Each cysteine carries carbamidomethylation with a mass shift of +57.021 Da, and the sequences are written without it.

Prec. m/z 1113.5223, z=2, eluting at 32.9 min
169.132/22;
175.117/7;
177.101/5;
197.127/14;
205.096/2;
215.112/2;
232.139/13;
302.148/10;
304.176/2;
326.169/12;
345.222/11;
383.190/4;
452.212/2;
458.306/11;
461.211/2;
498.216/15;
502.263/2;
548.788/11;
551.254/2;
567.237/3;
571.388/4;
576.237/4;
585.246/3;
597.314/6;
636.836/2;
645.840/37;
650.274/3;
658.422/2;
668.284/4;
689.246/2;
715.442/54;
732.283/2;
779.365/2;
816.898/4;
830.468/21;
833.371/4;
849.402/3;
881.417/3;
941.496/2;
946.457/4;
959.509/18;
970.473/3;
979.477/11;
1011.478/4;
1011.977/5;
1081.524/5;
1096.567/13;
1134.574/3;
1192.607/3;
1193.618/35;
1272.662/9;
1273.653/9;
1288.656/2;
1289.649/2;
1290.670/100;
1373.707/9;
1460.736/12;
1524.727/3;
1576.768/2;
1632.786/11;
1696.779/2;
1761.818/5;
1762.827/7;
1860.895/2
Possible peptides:
1. GFPVEGDSM(+15.99)PPHEDGSIIIGR	0.99
Theoretical neutral mass: 2225.0423 Da
Mass error: -5.5 ppm
Bond coverage: 16 of 20
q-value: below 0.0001
Residues the ladder does not order: G1-F2, V4-E5, G6-D7, S8-M9
Explained peaks: 169.132 internal-PV-CO; 175.117 y1; 177.101 a2; 197.127 internal-PV; 205.096 b2; 215.112 y2-NH3; 232.139 y2; 302.148 b3; 326.169 internal-PVE; 345.222 y3; 383.190 internal-PVEG; 458.306 y4; 461.211 internal-PPHE; 498.216 internal-PVEGD; 548.788 y10++; 571.388 y5; 576.237 internal-PPHED; 585.246 internal-PVEGDS; 597.314 y11++; 636.836 y12-H2O++; 645.840 y12++; 658.422 y6; 715.442 y7; 830.468 y8; 941.496 y9-H2O; 959.509 y9; 979.477 y19-CH4SO++; 1011.478 y19++; 1011.977 y19++ isotope; 1081.524 precursor-CH4SO++; 1096.567 y10; 1193.618 y11; 1272.662 y12-H2O; 1273.653 y12-NH3; 1290.670 y12; 1373.707 y13-CH4SO; 1460.736 y14-CH4SO; 1524.727 y14; 1632.786 y16-CH4SO; 1696.779 y16; 1761.818 y17-CH4SO; 1762.827 y17-CH4SO isotope; 1860.895 y18-CH4SO

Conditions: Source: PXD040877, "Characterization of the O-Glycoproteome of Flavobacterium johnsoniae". Source organism: Flavobacterium johnsoniae UW101. The sample: strain: UW101; material: soluble fraction; extract: SDS-PAGE gel bands, trypsin digest. For digestion, trypsin was used. Recorded on Orbitrap Fusion Lumos.